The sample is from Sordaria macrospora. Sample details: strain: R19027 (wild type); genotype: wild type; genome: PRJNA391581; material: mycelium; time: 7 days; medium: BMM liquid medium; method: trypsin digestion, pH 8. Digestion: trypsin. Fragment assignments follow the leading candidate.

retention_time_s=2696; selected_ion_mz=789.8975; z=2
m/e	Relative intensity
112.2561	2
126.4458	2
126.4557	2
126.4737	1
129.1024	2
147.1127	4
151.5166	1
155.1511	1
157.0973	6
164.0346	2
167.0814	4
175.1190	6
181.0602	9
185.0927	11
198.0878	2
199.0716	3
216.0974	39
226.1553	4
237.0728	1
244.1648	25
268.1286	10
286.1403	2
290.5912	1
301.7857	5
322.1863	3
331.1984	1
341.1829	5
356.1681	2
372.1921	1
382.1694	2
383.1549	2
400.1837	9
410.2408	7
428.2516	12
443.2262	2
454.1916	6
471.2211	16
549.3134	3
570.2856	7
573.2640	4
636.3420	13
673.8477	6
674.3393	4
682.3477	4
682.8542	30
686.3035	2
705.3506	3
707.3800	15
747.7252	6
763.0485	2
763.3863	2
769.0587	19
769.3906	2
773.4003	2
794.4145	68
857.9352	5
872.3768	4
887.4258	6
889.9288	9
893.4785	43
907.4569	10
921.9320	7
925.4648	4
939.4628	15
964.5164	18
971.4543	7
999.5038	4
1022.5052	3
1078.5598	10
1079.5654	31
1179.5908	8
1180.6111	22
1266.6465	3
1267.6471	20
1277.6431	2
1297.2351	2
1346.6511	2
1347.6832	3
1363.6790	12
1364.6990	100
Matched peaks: 175.1190 y1 +R, 322.1863 y2 +F, 549.3134 y4 +NL, 636.3420 y5 +S, 707.3800 y6 +A, 794.4145 y7 +S, 893.4785 y8 +V, 964.5164 y9 +A, 1078.5598 y10 +N, 1179.5908 y11 +T, 1266.6465 y12 +S, 1363.6790 y13 +P, 682.3477 y13²⁺, 216.0974 b2 +SQ, 400.1837 b4 +PS, 686.3035 b7 +TNA, 1346.6511 y13-NH3, 198.0878 b2-H2O, 199.0716 b2-NH3, 382.1694 b4-H2O, 383.1549 b4-NH3, 268.1286 int(PST-H2O), 286.1403 int(PST), 471.2211 int(PSTNA), 570.2856 int(PSTNAV)
Putative peptide: SQPSTNAVSASNLFR 99%
Modifications: none | Mass error: +0.4 ppm | Bond coverage: 12 of 14 | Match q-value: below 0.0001